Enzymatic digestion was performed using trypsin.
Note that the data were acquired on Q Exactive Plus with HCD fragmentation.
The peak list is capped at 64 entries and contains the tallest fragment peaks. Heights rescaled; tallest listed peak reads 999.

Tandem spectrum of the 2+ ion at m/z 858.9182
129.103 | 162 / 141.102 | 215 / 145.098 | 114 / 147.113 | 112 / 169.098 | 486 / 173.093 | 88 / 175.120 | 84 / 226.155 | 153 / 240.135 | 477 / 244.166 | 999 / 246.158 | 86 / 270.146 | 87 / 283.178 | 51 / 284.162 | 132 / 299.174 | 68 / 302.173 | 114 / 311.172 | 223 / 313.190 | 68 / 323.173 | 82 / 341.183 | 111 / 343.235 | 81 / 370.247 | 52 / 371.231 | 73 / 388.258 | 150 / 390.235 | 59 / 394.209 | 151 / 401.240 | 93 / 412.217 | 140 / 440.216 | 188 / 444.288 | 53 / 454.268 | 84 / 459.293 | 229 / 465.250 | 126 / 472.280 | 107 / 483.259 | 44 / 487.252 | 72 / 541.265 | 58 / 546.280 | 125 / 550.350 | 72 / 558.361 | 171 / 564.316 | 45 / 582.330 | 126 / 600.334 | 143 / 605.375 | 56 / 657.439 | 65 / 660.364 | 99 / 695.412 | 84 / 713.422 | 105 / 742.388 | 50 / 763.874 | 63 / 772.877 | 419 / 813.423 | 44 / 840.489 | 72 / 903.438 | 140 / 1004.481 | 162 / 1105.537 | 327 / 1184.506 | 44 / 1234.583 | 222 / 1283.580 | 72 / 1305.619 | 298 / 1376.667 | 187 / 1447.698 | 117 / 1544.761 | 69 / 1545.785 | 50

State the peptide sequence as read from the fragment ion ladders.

Converting the precursor at m/z 858.9182 (2+) to neutral mass gives 1715.822 Da.

y series | from C-terminus | start H2O + H+ (19.018):
y1 147.113: +128.095 = K
y2 244.166: +97.053 = P
y3 343.235: +99.069 = V
y4 444.288: +101.053 = T
y6 660.364: +216.076 = perhaps C + L/I, or D + T, or E + S (order unknown)
y8 903.438: +243.074 = perhaps D + Q, or E + N (order unknown)
y9 1004.481: +101.043 = T
y10 1105.537: +101.056 = T
y11 1234.583: +129.046 = E
y12 1305.619: +71.036 = A
y13 1376.667: +71.048 = A
y14 1447.698: +71.031 = A
y15 1544.761: +97.063 = P
Difference between MH+ and the last y ion: 172.07 = perhaps A + T, or D + G (order unknown)

Series: b; read from: N-terminus; start: a proton (1.007):
b2 173.093: +172.086 = perhaps A + T (order unknown)
b3 270.146: +97.053 = P
b4 341.183: +71.037 = A
b5 412.217: +71.034 = A
b6 483.259: +71.042 = A

That gives [172.086]PAAAETT[243.074][216.076]TVPK; these steps do not settle the rest.

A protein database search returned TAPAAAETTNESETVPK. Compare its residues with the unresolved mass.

TA accounts for the 172.086 gap (calc. 172.085).
NE accounts for the 243.074 gap (calc. 243.086).
SE accounts for the 216.076 gap (calc. 216.075).
The peptide's calculated mass is 1715.821 Da.

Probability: 99%
Ion assignments:
| m/z | ion |
|---|---|
| 147.113 | y1 |
| 244.166 | y2 |
| 343.235 | y3 |
| 444.288 | y4 |
| 660.364 | y6 |
| 903.438 | y8 |
| 1004.481 | y9 |
| 1105.537 | y10 |
| 1234.583 | y11 |
| 1305.619 | y12 |
| 1376.667 | y13 |
| 1447.698 | y14 |
| 1544.761 | y15 |
| 772.877 | y15++ |
| 173.093 | b2 |
| 270.146 | b3 |
| 341.183 | b4 |
| 412.217 | b5 |
| 483.259 | b6 |
| 129.103 | y1-H2O |
| 226.155 | y2-H2O |
| 763.874 | y15-H2O++ |
| 323.173 | b4-H2O |
| 394.209 | b5-H2O |
| 465.250 | b6-H2O |
| 145.098 | a2 |
| 313.190 | a4 |
| 141.102 | internal AP-CO |
| 169.098 | internal AP |
| 240.135 | internal APA |
| 311.172 | internal APAA |
| 440.216 | internal PAAAE |
| 541.265 | internal PAAAET |